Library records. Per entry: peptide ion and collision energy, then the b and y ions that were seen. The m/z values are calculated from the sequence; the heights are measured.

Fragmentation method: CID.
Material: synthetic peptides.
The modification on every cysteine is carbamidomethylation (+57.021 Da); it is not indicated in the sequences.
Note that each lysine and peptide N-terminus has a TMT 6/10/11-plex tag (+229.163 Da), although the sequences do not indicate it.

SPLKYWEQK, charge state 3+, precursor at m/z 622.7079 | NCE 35
317.202; 0.200 b1
376.276; 0.140 y1
442.802; 0.170 b4^2+
504.334; 0.290 y2
524.334; 0.310 b5^2+
527.339; 0.030 b3
633.377; 0.140 y3
670.392; 0.080 y6^2+
681.895; 0.430 b7^2+
726.934; 0.020 y7^2+
745.924; 0.140 b8^2+
775.461; 1.000 y8^2+
819.456; 0.390 y4
884.597; 0.010 b4
982.520; 0.070 y5
1047.660; 0.020 b5
1233.740; 0.020 b6

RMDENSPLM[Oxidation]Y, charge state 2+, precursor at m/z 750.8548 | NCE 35
539.253; 0.111 y4
586.800; 0.333 b8^2+
632.339; 0.333 b3
660.318; 1.000 b9^2+
962.456; 0.111 b6
1172.593; 0.111 b8

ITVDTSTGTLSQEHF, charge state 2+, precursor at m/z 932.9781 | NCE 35
303.145; 0.114 y2
343.254; 0.102 b1
432.188; 0.034 y3
444.302; 0.080 b2
459.719; 0.011 y8^2+
543.370; 0.125 b3
553.759; 0.011 y10^2+
560.246; 0.068 y4
604.283; 0.102 y11^2+
647.278; 0.205 y5
658.397; 0.636 b4
661.797; 0.023 y12^2+
711.331; 0.045 y13^2+
759.445; 0.170 b5
760.362; 0.114 y6
761.855; 0.045 y14^2+
846.477; 0.182 b6
850.439; 1.000 b14^2+
861.410; 0.136 y7
918.432; 0.102 y8
947.525; 0.114 b7
1004.546; 0.080 b8
1019.479; 0.068 y9
1105.594; 0.193 b9
1106.511; 0.148 y10
1207.559; 0.341 y11
1218.678; 0.250 b10
1305.710; 0.170 b11
1322.586; 0.125 y12
1421.654; 0.045 y13
1433.769; 0.136 b12
1522.702; 0.136 y14
1562.811; 0.511 b13

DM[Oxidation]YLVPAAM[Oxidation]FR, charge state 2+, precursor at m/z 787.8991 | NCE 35
322.187; 0.030 y2
345.197; 0.350 b1
469.223; 0.010 y3
492.233; 0.070 b2
540.260; 0.030 y4
611.297; 0.020 y5
655.296; 0.140 b3
708.350; 0.750 y6
768.380; 0.310 b4
807.418; 0.190 y7
867.448; 1.000 b5
920.502; 0.150 y8
1035.538; 0.070 b7
1083.566; 0.150 y9
1106.575; 0.090 b8
1230.601; 0.170 y10
1253.611; 0.040 b9
1400.679; 0.060 b10

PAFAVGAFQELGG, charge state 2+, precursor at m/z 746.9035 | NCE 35
375.187; 0.038 y4
398.260; 0.115 b2
503.246; 0.154 y5
545.328; 0.308 b3
616.366; 0.385 b4
650.314; 0.308 y6
715.434; 1.000 b5
721.352; 0.077 y7
772.456; 0.077 b6
778.373; 0.500 y8
843.493; 0.731 b7
877.441; 0.231 y9
948.479; 0.231 y10
990.561; 0.538 b8
1095.547; 0.077 y11
1118.620; 0.192 b9
1247.662; 0.269 b10

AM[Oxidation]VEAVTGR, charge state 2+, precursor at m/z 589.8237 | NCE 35
175.119; 0.107 y1
232.140; 0.071 y2
301.207; 0.202 b1
316.672; 0.262 y6^2+
333.188; 0.060 y3
366.206; 0.060 y7^2+
432.257; 0.083 y4
439.724; 0.036 y8^2+
448.243; 0.131 b2
503.294; 1.000 y5
547.311; 0.262 b3
632.336; 0.167 y6
676.354; 0.512 b4
731.405; 0.167 y7
747.391; 0.393 b5
846.459; 0.428 b6
878.440; 0.167 y8
947.507; 0.119 b7
1004.528; 0.143 b8

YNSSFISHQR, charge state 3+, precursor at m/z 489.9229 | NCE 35
175.119; 0.040 y1
220.622; 0.030 y3^2+
264.138; 0.080 y4^2+
303.178; 0.090 y2
320.680; 0.020 y5^2+
393.234; 0.030 b1
394.214; 0.030 y6^2+
437.730; 0.020 y7^2+
440.236; 0.230 y3
481.246; 0.110 y8^2+
507.276; 0.010 b2
527.268; 1.000 y4
583.296; 0.060 b8^2+
594.308; 0.010 b3
640.353; 0.110 y5
647.325; 0.090 b9^2+
681.341; 0.030 b4
787.421; 0.040 y6
828.409; 0.050 b5
941.493; 0.040 b6
1028.525; 0.020 b7

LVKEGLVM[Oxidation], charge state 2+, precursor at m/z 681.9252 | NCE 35
265.122; 0.020 y2
343.254; 0.080 b1
435.227; 0.010 y4
442.323; 0.060 b2
464.815; 0.560 b4^2+
493.326; 0.110 b5^2+
549.868; 0.440 b6^2+
564.270; 0.010 y5
599.402; 1.000 b7^2+
799.581; 0.030 b3
921.528; 0.060 y6
928.623; 0.040 b4
985.645; 0.020 b5
1020.596; 0.060 y7
1098.729; 0.050 b6
1197.797; 0.040 b7

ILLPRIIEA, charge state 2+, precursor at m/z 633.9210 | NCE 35
343.254; 0.260 b1
349.713; 0.030 y6^2+
411.792; 0.280 b5^2+
456.338; 0.250 b2
468.334; 0.080 b6^2+
524.876; 0.140 b7^2+
569.422; 0.430 b3
589.397; 1.000 b8^2+
601.367; 0.010 y5
698.420; 0.280 y6
811.504; 0.220 y7
822.576; 0.010 b5
924.588; 0.670 y8
1048.744; 0.020 b7

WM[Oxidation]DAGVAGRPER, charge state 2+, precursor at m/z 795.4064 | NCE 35
401.214; 0.090 y3
416.250; 0.034 b1
456.754; 0.034 y9^2+
557.315; 0.011 y4
563.285; 0.045 b2
587.785; 0.011 y11^2+
595.303; 0.022 b9^2+
614.337; 0.517 y5
643.829; 0.034 b10^2+
678.312; 0.753 b3
685.374; 0.663 y6
708.351; 0.371 b11^2+
749.349; 0.045 b4
784.442; 0.022 y7
841.464; 0.034 y8
905.439; 0.022 b6
912.501; 1.000 y9
976.476; 0.022 b7
1027.528; 0.045 y10
1174.563; 0.011 y11
1189.599; 0.101 b9
1415.694; 0.202 b11

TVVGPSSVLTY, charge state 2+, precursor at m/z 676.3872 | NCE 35
283.129; 0.070 y2
396.213; 0.040 y3
430.286; 0.040 b2
495.281; 0.010 y4
529.355; 0.080 b3
586.376; 1.000 b4
770.461; 0.010 b6
823.420; 0.050 y8
857.493; 0.020 b7
922.488; 0.020 y9
956.561; 0.120 b8
1069.646; 0.140 b9

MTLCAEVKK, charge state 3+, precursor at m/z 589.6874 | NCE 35
361.211; 0.050 b1
367.270; 0.030 y2^2+
376.276; 0.070 y1
416.805; 0.130 y3^2+
462.258; 0.040 b2
481.326; 0.020 y4^2+
516.845; 0.050 y5^2+
575.342; 0.140 b3
596.860; 0.050 y6^2+
653.402; 0.070 y7^2+
696.393; 0.090 b8^2+
703.926; 0.210 y8^2+
733.534; 0.040 y2
735.373; 0.030 b4
806.410; 1.000 b5
832.602; 0.020 y3
935.453; 0.050 b6
1034.521; 0.010 b7

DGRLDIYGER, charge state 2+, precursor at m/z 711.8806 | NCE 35
345.197; 0.110 b1
376.682; 0.010 y6^2+
524.246; 0.020 y4
531.793; 0.020 b7^2+
539.786; 1.000 y9^2+
558.320; 0.020 b3
624.825; 0.080 b9^2+
637.330; 0.430 y5
671.404; 0.020 b4
752.357; 0.020 y6
786.431; 0.290 b5
865.441; 0.030 y7
1062.578; 0.010 b7
1078.564; 0.120 y9
1248.642; 0.120 b9

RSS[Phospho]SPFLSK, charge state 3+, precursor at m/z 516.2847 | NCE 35
188.642; 0.010 y1^2+
193.639; 0.080 b1^2+
237.155; 0.050 b2^2+
288.700; 0.070 y3^2+
320.654; 0.090 b3^2+
362.234; 0.020 y4^2+
364.171; 0.110 b4^2+
376.276; 0.400 y1
386.271; 0.070 b1
410.760; 0.400 y5^2+
412.697; 0.250 b5^2+
454.276; 0.590 y6^2+
463.308; 1.000 y2
473.303; 0.770 b2
486.231; 0.490 b6^2+
537.775; 0.060 y7^2+
542.773; 0.460 b7^2+
576.392; 0.610 y3
581.291; 0.030 y8^2+
586.289; 0.110 b8^2+
640.302; 0.030 b3
723.460; 0.230 y4
727.334; 0.110 b4
820.513; 0.630 y5
907.545; 0.170 y6